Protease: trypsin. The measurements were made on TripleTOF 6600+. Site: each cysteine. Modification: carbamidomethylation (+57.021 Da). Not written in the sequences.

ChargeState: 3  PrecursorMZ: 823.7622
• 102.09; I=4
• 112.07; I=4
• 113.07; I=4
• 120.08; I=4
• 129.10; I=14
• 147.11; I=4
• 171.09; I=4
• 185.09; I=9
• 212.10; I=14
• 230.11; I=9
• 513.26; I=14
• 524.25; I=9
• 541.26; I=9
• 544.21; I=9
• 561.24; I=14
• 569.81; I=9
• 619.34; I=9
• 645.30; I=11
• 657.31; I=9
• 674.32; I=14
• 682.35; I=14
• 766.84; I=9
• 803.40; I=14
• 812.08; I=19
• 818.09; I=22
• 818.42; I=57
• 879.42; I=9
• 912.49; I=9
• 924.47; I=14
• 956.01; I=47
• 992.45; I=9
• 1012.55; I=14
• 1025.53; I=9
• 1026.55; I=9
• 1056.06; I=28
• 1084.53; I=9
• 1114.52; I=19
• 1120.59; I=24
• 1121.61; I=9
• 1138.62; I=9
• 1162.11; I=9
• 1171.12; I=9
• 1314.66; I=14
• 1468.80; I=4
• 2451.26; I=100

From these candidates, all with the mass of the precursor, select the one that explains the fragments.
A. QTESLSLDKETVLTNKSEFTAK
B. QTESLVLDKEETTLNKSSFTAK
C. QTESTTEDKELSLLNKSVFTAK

Option A: QTESLSLDKETVLTNKSEFTAK. A count of matched b and y ions gives 14 for A, 7 for B and 6 for C.

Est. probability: 99%
Identified fragments: F immonium (120.08), y1-H2O (129.10), y1 (147.11), b2-H2O (212.10), b2 (230.11), b5-H2O (541.26), y10^2 (569.81), y11^2 (619.34), y6 (682.35), precursor-NH3^3 (818.09), precursor-NH3^3+i (818.42), y16^2 (912.49), y8 (924.47), y17^2 (956.01), y18^2 (1012.55), y9 (1025.53), y19^2 (1056.06), b10-NH3 (1114.52), y20^2 (1120.59), y10 (1138.62), y21-H2O^2 (1162.11), y21^2 (1171.12), b12-NH3 (1314.66)